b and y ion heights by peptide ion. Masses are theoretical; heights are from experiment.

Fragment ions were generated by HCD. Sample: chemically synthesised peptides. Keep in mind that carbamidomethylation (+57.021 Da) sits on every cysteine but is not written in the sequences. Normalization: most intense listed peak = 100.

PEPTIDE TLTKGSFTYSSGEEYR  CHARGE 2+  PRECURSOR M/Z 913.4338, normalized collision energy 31
175.1190 [10](y1) 215.1390 [32](b2) 316.1867 [9](b3) 338.1823 [24](y2) 467.2249 [7](y3) 501.3031 [6](b5) 588.3351 [6](b6) 653.2889 [8](y5) 735.4036 [2](b7) 740.3210 [12](y6)
755.8441 [29](y13 2+) 806.3679 [18](y14 2+) 827.3530 [27](y7) 990.4163 [26](y8) 1091.4640 [38](y9) 1238.5323 [30](y10) 1325.5645 [26](y11) 1382.5859 [100](y12) 1510.6809 [14](y13) 1611.7285 [12](y14)

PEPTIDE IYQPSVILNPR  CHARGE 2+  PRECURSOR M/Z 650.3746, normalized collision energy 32
272.1717 [5](y2) 277.1547 [11](b2) 386.2146 [4](y3) 405.2133 [5](b3) 448.2716 [5](y8 2+) 499.2987 [10](y4) 612.3828 [13](y5) 711.4512 [4](y6) 798.4832 [10](y7) 895.5359 [100](y8)
1023.5945 [9](y9) 1186.6578 [1](y10)

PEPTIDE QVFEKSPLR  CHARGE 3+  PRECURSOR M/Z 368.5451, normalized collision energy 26
175.1190 [15](y1) 193.1315 [28](y3 2+) 228.1343 [3](b2) 236.6475 [12](y4 2+) 288.2030 [14](y2) 300.6950 [16](y5 2+) 365.2163 [11](y6 2+) 385.2558 [100](y3) 438.7505 [64](y7 2+) 472.2878 [65](y4)
488.2847 [9](y8 2+) 504.2453 [2](b4) 600.3828 [24](y5) 729.4254 [8](y6) 876.4938 [1](y7)

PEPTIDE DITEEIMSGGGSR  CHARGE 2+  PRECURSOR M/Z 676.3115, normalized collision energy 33
175.1190 [15](y1) 229.1183 [38](b2) 262.1510 [2](y2) 319.1725 [5](y3) 330.1660 [18](b3) 376.1939 [6](y4) 433.2154 [29](y5) 459.2086 [8](b4) 520.2474 [59](y6) 588.2512 [18](b5)
651.2879 [100](y7) 701.3352 [5](b6) 764.3719 [63](y8) 832.3757 [2](b7) 893.4146 [60](y9) 1022.4572 [33](y10) 1123.5048 [39](y11)

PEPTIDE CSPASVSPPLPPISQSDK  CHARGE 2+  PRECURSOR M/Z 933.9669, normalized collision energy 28
147.1128 [1](y1) 248.0699 [7](b2) 345.1227 [3](b3) 349.1718 [3](y3) 416.1598 [17](b4) 477.2303 [2](y4) 503.1919 [9](b5) 564.2624 [7](y5) 589.8244 [11](y11 2+) 602.2603 [10](b6)
689.2923 [19](b7) 774.3992 [5](y7) 810.4356 [29](y16 2+) 871.4520 [65](y8) 984.5360 [1](y9) 996.4819 [15](b10) 1081.5887 [12](y10) 1178.6416 [100](y11) 1265.6736 [56](y12) 1364.7421 [9](y13)
1451.7740 [6](y14) 1619.8639 [2](y16)

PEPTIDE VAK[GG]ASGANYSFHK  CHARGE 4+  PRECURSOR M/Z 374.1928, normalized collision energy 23
147.1128 [21](y1) 171.1128 [50](b2) 207.1290 [41](b3 2+) 242.6475 [11](b4 2+) 259.6397 [8](y4 2+) 284.1717 [16](y2) 341.1714 [26](y5 2+) 398.1928 [35](y6 2+) 413.2507 [14](b3) 431.2401 [37](y3)
433.7114 [19](y7 2+) 441.8862 [70](y11 3+) 462.2221 [83](y8 2+) 465.5652 [100](y12 3+) 505.7382 [98](y9 2+) 518.2722 [93](y4) 541.2567 [83](y10 2+) 605.7962 [16](b11 2+) 681.3355 [65](y5) 699.3784 [15](b7)
795.3784 [42](y6) 923.4370 [10](y8) 1010.4690 [7](y9)

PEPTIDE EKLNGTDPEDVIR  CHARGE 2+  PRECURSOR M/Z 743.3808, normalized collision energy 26
175.1190 [22](y1) 258.1448 [14](b2) 288.2030 [7](y2) 371.2289 [35](b3) 387.2714 [16](y3) 485.2718 [10](b4) 502.2984 [6](y4) 678.8595 [15](y12 2+) 728.3937 [100](y6) 758.3679 [27](b7)
843.4207 [24](y7) 944.4683 [9](y8) 1001.4898 [35](y9) 1099.4902 [6](b10) 1115.5327 [49](y10) 1228.6168 [40](y11)

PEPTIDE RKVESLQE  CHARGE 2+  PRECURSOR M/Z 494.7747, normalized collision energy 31
148.0604 [58](y1) 276.1190 [38](y2) 285.2033 [5](b2) 300.6768 [6](b5 2+) 357.2189 [26](b6 2+) 384.2718 [12](b3) 389.2031 [3](y3) 421.2481 [64](b7 2+) 476.2351 [4](y4) 513.3143 [36](b4)
600.3464 [26](b5) 713.4304 [100](b6) 841.4890 [30](b7)

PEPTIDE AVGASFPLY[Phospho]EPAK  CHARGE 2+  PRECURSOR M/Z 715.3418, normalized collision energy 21
147.1128 [2](y1) 171.1128 [5](b2) 228.1343 [6](b3) 299.1714 [13](b4) 315.2027 [4](y3) 386.2034 [12](b5) 449.2095 [5](y7 2+) 522.7437 [3](y8 2+) 533.2719 [28](b6) 566.2598 [1](y9 2+)
601.7783 [3](y10 2+) 630.2890 [16](y11 2+) 679.8232 [2](y12 2+) 687.2750 [4](y5) 743.4086 [1](b8) 800.3590 [4](y6) 897.4117 [100](y7) 986.4383 [1](b9) 1044.4802 [21](y8) 1115.4810 [3](b10)
1131.5122 [22](y9) 1202.5493 [2](y10) 1259.5708 [9](y11)

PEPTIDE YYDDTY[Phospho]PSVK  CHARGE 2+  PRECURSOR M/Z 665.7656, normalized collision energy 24
147.1128 [5](y1) 327.1339 [27](b2) 430.2660 [16](y4) 442.1609 [10](b3) 557.1878 [4](b4) 584.2339 [14](y9 2+) 673.2957 [9](y5) 774.3433 [15](y6) 889.3703 [21](y7) 901.2651 [3](b6)
1004.3972 [100](y8) 1167.4606 [14](y9)

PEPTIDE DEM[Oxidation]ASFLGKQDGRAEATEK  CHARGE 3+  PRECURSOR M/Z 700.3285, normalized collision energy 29
147.1128 [13](y1) 245.0768 [19](b2) 276.1554 [2](y2) 392.1122 [30](b3) 431.2249 [70](y8 2+) 448.2402 [4](y4) 463.1493 [10](b4) 550.1813 [4](b5) 552.7676 [5](y10 2+) 616.8151 [5](y11 2+)
645.3259 [45](y12 2+) 648.3199 [1](y6) 697.2498 [3](b6) 701.8679 [36](y13 2+) 775.4021 [56](y14 2+) 818.9181 [100](y15 2+) 826.3727 [5](b15 2+) 854.4366 [99](y16 2+) 861.4424 [4](y8) 861.8912 [1](b16 2+)
912.4150 [6](b17 2+) 927.9543 [39](y17 2+) 976.4694 [2](y9) 976.9363 [20](b18 2+) 1104.5280 [2](y10) 1238.5358 [14](b11) 1289.6444 [3](y12)

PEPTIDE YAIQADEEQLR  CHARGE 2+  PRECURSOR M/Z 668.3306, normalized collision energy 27
175.1190 [5](y1) 235.1077 [54](b2) 288.2030 [4](y2) 348.1918 [14](b3) 416.2616 [6](y3) 476.2504 [6](b4) 494.7383 [10](y8 2+) 545.3042 [9](y4) 547.2875 [4](b5) 551.2804 [17](y9 2+)
674.3468 [15](y5) 789.3737 [40](y6) 860.4108 [100](y7) 988.4694 [78](y8) 1101.5535 [21](y9) 1172.5906 [7](y10)

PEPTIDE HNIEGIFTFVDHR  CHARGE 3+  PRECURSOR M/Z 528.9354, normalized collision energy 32
156.5926 [4](y2 2+) 175.1190 [14](y1) 214.1060 [1](y3 2+) 247.6215 [1](b4 2+) 252.1091 [17](b2) 263.6403 [5](y4 2+) 276.1323 [2](b5 2+) 312.1779 [100](y2) 332.6743 [2](b6 2+) 337.1745 [12](y5 2+)
365.1932 [10](b3) 387.6983 [12](y6 2+) 406.2085 [1](b7 2+) 427.2048 [24](y3) 456.7323 [7](b8 2+) 461.2325 [7](y7 2+) 494.2358 [8](b4) 526.2732 [39](y4) 551.2573 [47](b5) 664.3413 [67](b6)
673.3416 [48](y5) 774.3893 [45](y6) 811.4097 [17](b7) 912.4574 [6](b8) 921.4577 [15](y7) 1059.5258 [1](b9) 1091.5632 [2](y9) 1220.6058 [2](y10)